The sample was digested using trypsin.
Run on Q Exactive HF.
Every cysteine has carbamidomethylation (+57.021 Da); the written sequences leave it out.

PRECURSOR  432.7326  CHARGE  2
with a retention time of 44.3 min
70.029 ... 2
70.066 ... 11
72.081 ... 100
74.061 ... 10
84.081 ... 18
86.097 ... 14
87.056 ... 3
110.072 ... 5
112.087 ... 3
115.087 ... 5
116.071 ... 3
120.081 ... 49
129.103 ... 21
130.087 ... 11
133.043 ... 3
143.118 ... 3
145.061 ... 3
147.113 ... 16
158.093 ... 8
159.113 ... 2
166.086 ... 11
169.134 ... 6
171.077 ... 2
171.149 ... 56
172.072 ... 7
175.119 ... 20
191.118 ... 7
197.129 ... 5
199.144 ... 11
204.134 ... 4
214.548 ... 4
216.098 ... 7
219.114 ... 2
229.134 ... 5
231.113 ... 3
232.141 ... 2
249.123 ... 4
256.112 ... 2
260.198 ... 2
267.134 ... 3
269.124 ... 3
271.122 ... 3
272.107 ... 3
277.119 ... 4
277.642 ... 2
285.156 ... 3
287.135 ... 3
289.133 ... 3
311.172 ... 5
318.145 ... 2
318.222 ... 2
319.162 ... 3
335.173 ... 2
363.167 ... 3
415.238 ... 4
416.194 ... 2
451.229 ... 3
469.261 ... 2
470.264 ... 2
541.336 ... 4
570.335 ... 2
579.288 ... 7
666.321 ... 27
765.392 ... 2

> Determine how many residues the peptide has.
Residue count: 8.

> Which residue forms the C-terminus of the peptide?
It is arginine (R).

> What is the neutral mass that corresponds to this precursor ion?
863.451 Da, where the mass equals 2 times (m/z − 1.00728).

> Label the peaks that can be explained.
mz,ion
175.12,y1 +R
451.23,y3 +FE
579.29,y5 +GA
666.32,y6 +S
765.39,y7 +V
199.14,b2 +VV
158.09,y1-NH3
287.14,y2-NH3
171.15,a2
145.06,int. SG
191.12,int. AF-CO
216.10,int. SGA
219.11,int. AF
249.12,int. FE-CO
277.12,int. FE
363.17,int. SGAF
72.08,imm. V
112.09,imm. R-NH3
120.08,imm. F

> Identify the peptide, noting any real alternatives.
{"VVSGAFER": "99%"}

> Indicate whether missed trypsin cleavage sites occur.
No site was missed.